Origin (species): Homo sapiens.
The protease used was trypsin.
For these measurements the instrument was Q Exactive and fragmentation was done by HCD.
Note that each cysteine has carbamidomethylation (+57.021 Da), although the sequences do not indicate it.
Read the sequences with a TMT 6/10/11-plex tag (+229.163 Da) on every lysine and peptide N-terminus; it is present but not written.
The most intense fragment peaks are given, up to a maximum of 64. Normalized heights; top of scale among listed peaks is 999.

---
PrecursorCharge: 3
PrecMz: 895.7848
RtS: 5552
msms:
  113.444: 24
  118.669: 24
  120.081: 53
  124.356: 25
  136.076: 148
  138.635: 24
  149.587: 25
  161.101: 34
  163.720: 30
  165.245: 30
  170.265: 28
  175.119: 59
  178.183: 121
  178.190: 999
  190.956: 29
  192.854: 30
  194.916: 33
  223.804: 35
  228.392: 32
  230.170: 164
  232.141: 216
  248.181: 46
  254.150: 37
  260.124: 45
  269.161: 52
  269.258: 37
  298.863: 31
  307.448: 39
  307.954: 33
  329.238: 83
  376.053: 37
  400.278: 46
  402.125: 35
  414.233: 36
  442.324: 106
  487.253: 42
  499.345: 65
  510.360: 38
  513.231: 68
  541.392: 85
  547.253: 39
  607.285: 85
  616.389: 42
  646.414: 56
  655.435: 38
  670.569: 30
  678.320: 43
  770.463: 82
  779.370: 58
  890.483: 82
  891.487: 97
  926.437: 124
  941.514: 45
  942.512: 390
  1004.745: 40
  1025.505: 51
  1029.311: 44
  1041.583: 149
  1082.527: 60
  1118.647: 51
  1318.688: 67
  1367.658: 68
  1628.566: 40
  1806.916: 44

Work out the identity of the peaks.
120.081 imm. F; 136.076 imm. Y; 175.119 y1; 230.170 intact tag; 232.141 y2; 329.238 b1; 402.125 int(NDGD); 442.324 b2; 541.392 b3; 607.285 y5; 655.435 b4; 678.320 y6; 770.463 b5; 779.370 y7; 926.437 y8; 942.512 b7; 1025.505 y9; 1041.583 b8; 1082.527 y10; 1318.688 b10; 1367.658 y13

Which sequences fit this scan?
VLVNDGDVYNPSTGVFTAPYDGR
Conf.: 99%